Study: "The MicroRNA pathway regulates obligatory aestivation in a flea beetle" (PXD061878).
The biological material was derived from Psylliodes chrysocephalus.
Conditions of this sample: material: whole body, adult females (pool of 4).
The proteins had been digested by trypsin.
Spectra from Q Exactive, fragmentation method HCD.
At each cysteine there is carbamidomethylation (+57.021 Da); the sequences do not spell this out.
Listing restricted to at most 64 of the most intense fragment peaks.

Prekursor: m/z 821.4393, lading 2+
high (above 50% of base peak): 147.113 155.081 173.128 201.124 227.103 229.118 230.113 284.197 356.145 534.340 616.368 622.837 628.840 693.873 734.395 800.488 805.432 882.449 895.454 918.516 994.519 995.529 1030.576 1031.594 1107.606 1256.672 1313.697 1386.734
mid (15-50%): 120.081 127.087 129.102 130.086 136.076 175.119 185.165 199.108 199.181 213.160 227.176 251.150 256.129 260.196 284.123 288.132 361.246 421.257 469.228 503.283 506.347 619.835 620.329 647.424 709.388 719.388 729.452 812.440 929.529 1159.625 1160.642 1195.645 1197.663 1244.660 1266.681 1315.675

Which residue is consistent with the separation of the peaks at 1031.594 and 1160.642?
Delta = 129.048; match: glutamate (E) (residue mass 129.043).

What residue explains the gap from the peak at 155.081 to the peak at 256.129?
It works out to 101.048, which fits threonine (T) (residue mass 101.048).

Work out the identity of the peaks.
immonium F	120.081
a2	127.087
b2	155.081
y1	175.119
b3	256.129
internal-PEE	356.145
internal-PEEI	469.228
y12^2	693.873
y6	734.395
y7	805.432
y8	918.516
y9	1031.594
y10	1160.642
y12	1386.734

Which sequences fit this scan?
GPTPEEILAGFQNLR 90%

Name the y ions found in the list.
y1, y6, y7, y8, y9, y10 and y12.

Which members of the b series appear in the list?
b2 and b3.

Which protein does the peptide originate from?
Prefoldin subunit 2 (PSYICH_LOCUS8585, A0A9P0D2M0), residues 12 to 26.

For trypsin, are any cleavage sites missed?
No, none.